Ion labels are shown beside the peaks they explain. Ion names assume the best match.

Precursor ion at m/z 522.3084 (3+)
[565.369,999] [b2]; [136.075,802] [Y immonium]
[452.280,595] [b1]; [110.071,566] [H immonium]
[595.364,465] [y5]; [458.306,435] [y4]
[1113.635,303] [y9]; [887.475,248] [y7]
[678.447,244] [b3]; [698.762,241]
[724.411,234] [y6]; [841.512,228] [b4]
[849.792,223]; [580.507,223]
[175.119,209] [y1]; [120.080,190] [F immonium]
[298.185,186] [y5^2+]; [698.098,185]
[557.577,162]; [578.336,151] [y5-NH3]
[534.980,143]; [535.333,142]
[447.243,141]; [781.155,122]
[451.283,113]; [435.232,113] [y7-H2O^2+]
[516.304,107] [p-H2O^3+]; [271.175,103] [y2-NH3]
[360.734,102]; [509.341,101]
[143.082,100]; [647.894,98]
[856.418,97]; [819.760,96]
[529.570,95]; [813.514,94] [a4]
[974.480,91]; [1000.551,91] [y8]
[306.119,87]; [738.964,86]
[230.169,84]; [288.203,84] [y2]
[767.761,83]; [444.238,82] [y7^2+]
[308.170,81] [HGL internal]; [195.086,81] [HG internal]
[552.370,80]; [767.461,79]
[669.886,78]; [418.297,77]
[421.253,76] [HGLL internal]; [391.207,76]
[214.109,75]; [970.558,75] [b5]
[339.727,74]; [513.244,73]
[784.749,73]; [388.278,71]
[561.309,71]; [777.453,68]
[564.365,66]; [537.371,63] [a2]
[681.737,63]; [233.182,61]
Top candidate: [TMTpro]-FILYEHGLLR, confident
Formula: C69[13C]7H118N16[15N]2O17
Monoisotopic mass: 1563.9098 Da
Mass error: -4.1 ppm
Protein's organism: Homo sapiens
Specificity: one end was not made by the enzyme

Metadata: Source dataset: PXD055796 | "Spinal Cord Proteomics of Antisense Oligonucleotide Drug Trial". Sample species: Homo sapiens. The sample: run type: fraction series; material: spinal cord tissue; extract: high-pH reversed-phase peptide fraction; fraction: 24. The proteins underwent trypsin digestion. Spectra were acquired by HCD fragmentation; the instrument was Orbitrap Astral.